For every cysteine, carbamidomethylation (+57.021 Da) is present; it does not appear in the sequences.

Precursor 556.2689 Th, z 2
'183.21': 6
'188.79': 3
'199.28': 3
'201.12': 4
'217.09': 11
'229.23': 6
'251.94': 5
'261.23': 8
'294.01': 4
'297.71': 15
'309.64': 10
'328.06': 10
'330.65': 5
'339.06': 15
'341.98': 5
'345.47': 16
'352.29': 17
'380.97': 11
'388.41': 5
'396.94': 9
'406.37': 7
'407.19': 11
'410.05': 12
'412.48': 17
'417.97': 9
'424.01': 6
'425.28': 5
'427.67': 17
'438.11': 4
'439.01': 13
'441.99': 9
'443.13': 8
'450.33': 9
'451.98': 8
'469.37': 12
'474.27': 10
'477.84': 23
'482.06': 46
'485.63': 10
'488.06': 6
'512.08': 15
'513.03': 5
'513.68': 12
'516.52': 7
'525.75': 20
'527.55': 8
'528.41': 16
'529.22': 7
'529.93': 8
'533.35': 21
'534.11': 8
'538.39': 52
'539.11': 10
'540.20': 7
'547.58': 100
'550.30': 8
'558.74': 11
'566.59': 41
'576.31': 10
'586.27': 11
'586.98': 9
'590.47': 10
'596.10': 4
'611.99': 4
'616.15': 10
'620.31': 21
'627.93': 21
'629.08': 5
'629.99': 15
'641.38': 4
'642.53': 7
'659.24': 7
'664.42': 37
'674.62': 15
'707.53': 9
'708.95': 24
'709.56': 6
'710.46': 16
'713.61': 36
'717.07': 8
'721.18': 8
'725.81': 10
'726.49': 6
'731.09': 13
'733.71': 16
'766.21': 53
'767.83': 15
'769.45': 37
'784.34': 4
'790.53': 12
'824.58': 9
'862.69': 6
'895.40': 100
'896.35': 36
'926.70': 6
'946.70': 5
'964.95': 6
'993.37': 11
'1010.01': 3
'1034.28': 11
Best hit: TDEGGGITSFK
Confidence: very strong, 99%
Runners-up: none found
Calculated mass: 1110.5193 Da | Cleavages seen: 5 of 10 | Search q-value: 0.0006 | From protein: 6-phosphogluconolactonase (C8U37_105129, A0A2T5IN36) | Protein positions: 60-70
Annotated peaks:
m/z 294.01: y2 +FK
m/z 380.97: y3 +S
m/z 482.06: y4 +T
m/z 766.21: y8
m/z 895.40: y9 +E
m/z 217.09: b2 +TD
m/z 629.99: b7
m/z 731.09: b8 +T
m/z 328.06: b3-H2O
m/z 441.99: b5-H2O
m/z 611.99: b7-H2O
m/z 188.79: a2
m/z 547.58: parent-H2O^2+
m/z 896.35: y9 13C

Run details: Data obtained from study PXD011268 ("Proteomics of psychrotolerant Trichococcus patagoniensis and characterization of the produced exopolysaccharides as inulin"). The sample material stems from Trichococcus patagoniensis. Experimental condition: strain: DSM 18806T; material: cells; treatment: growth at 0 °C; extract: French press lysate, in-gel tryptic digest; fraction: gel slice c. The peptides come from proteins digested with trypsin. The mass spectrometer used was LTQ Orbitrap, with CID as the fragmentation method. Fragment m/z values are accurate only to about 0.5.